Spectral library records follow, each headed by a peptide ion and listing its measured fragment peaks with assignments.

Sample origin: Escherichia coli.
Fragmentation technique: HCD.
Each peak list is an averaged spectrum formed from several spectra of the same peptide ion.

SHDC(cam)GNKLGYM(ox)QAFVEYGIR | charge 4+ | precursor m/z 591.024
101.07=0.18 Imm-Q
102.06=0.16 Imm-E
110.07=0.12 Imm-H
120.08=1.00 Imm-F
129.10=0.30
130.09=0.08
134.99=0.06
136.08=0.45 Imm-Y
143.08=0.15
143.12=0.10
147.11=0.13
158.09=0.07 y1-NH3
159.08=0.06
169.13=0.24
175.12=0.29 y1
180.10=0.09
185.16=0.11
187.11=0.08
197.13=0.08
201.12=0.11 int VE-CO
205.10=0.18
213.16=0.06
217.14=0.32
219.15=0.07
225.10=0.20 b2
229.12=0.08 int VE
247.11=0.05
248.16=0.12
288.20=0.06 y2
303.44=0.17
345.22=0.26 y3
411.52=0.12
427.18=0.12 b11+++
432.85=0.07
448.53=0.09
493.88=0.06
508.29=0.54 y4
512.26=0.08
534.26=0.07
566.74=0.24 b10++
582.80=0.18
608.26=0.15
619.32=0.08 y5-H2O
625.34=0.14
637.33=0.67 y5
640.26=0.15 b11++
648.77=0.11
671.22=0.07 b6
695.78=0.06 b12-NH3++
704.29=0.20 b12++
725.81=0.07
731.30=0.08 b13-NH3++
736.40=0.51 y6
738.41=0.09
739.81=0.19 b13++
784.42=0.08
813.34=0.10 b14++
814.36=0.11
849.43=0.17
883.47=0.51 y7
890.47=0.09
920.47=0.11
954.50=0.07 y8
1053.53=0.09
ID confidence: secure, 99%

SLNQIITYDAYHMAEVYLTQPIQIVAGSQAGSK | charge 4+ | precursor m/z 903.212
101.07=0.25 Imm-Q
120.08=0.07
129.10=0.08 y1-H2O
132.08=0.11
136.08=0.56 Imm-Y
147.11=0.08 y1
173.13=0.43 a2
183.15=0.57 int PI-CO
197.13=0.14
201.12=0.27 b2
211.14=0.28 int PI
214.16=0.14
226.08=0.10
228.17=0.10
230.11=0.20 int TQ
234.15=0.07 y2
243.11=0.53 int NQ
249.16=0.09 int YL-CO
277.16=0.10 int YL
291.17=0.17 y3
315.17=0.15 b3
332.19=0.17
340.21=0.14
360.19=0.20
362.20=0.22 y4
425.21=0.08 b4-H2O
426.20=0.08 b4-NH3
443.23=0.46 b4
452.29=0.19 int PIQI
490.26=0.09 y5
511.29=0.11
514.28=0.11 y11-H2O++
521.27=0.06
522.26=0.09
528.32=0.12
538.30=0.10 b5-H2O
539.28=0.15 b5-NH3
551.36=0.08 int PIQIV
557.31=0.10
577.30=0.18 y6
628.35=0.16 y13++
634.32=0.87 y7
669.39=0.10 b6
683.38=0.07 y14-H2O++
705.35=1.00 y8
775.85=0.08
804.42=1.00 y9
806.43=0.07
875.91=0.17 b15++
917.51=0.52 y10
925.44=0.12 b16++
1028.54=0.22 y11-NH3
1045.57=0.53 y11
1082.43=0.12
1158.65=0.09 y12
1181.49=0.15
1195.51=0.15
1255.70=0.54 y13
1295.58=0.14
1344.56=0.08
1407.66=0.07
1458.65=0.11
1571.73=0.06
1849.89=0.06 b16
ID confidence: secure, 99%